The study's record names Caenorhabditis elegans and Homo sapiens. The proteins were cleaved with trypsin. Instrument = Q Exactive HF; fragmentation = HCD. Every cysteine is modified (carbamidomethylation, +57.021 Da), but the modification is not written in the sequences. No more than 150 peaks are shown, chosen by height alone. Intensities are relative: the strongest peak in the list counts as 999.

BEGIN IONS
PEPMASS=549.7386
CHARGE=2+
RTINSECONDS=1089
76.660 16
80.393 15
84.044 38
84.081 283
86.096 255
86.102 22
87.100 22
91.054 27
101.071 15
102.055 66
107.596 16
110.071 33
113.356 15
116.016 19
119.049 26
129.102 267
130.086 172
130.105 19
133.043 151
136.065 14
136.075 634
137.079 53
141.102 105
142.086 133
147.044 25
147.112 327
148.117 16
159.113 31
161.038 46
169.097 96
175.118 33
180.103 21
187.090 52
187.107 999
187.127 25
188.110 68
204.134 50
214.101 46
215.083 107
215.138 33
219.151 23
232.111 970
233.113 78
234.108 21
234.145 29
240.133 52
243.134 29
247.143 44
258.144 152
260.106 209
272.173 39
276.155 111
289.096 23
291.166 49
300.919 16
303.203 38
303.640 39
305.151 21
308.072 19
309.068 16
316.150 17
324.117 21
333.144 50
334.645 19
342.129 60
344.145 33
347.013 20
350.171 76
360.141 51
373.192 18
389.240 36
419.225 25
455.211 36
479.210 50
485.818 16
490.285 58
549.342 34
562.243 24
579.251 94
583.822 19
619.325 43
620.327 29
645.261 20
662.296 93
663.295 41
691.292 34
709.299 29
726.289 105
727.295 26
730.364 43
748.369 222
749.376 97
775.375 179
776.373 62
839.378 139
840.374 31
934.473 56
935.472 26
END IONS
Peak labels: 147.112 y1 +K, 234.145 y2 +S, 291.166 y3 +G, 419.225 y4 +Q, 579.251 y5 +C, 726.289 y6 +M(ox), 839.378 y7 +I, 260.106 b2 +CV, 373.192 b3 +I, 129.102 y1-H2O, 130.086 y1-NH3, 662.296 y6-CH4SO, 775.375 y7-CH4SO, 133.043 a1, 232.111 a2, 84.044 imm(Q-NH3), 84.081 imm(K-NH3), 86.096 imm(L/I), 101.071 imm(Q), 87.100 imm(L/I) isotope, 130.105 y1-H2O isotope, 148.117 y1 isotope, 233.113 a2 isotope, 663.295 y6-CH4SO isotope, 727.295 y6 isotope, 776.373 y7-CH4SO isotope, 840.374 y7 isotope
Candidate peptides:
1) CVIM(ox)CQGSK: 0.99
Modified residues: oxidation on M4; Chemical formula: C42H75N13O15S3; Precursor mass error: -3.8 ppm; Bonds covered: 7 of 8; Observed mass: 1097.463 Da